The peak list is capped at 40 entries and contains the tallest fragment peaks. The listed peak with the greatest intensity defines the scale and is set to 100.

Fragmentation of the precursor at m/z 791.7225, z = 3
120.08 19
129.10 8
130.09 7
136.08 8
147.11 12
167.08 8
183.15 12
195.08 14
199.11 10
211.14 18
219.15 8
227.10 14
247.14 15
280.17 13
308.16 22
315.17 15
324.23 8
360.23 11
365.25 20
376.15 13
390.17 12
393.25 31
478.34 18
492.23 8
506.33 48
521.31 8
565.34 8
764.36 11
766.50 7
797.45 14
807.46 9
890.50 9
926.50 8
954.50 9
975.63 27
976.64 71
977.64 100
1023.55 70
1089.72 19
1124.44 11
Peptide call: VFIMDNC[+57.0215]EDLIPEYLNFIK
How sure: 90%
PTMs: carbamidomethylation on C7 | Elemental formula: C109H165N23O32S2 | Precursor error: +1.0 ppm | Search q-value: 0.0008 | Measured neutral mass: 2372.146 Da | Residues whose order the peaks leave open: V1-F2, M4-D9, Y14-L15, N16-I18
Annotated peaks:
120.08 → F immonium
129.10 → y1-H2O
130.09 → y1-NH3
136.08 → Y immonium
147.11 → y1
219.15 → a2
247.14 → b2
324.23 → LIP internal
360.23 → b3
390.17 → PEY internal
521.31 → y4
764.36 → PEYLNF internal
797.45 → y6
926.50 → y7
1023.55 → y8
1124.44 → b9

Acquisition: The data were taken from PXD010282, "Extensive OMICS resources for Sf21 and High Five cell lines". Organisms in this study: Spodoptera frugiperda and Trichoplusia ni. Conditions of this sample: strain: Sf21; material: cells; extract: tryptic peptides, high pH reversed-phase prefractionated; method: MaxQuant Andromeda peak list, HCD FTMS. The digesting enzyme was trypsin. Fragment m/z values are singly charged equivalents where a charge could be assigned, and as recorded otherwise.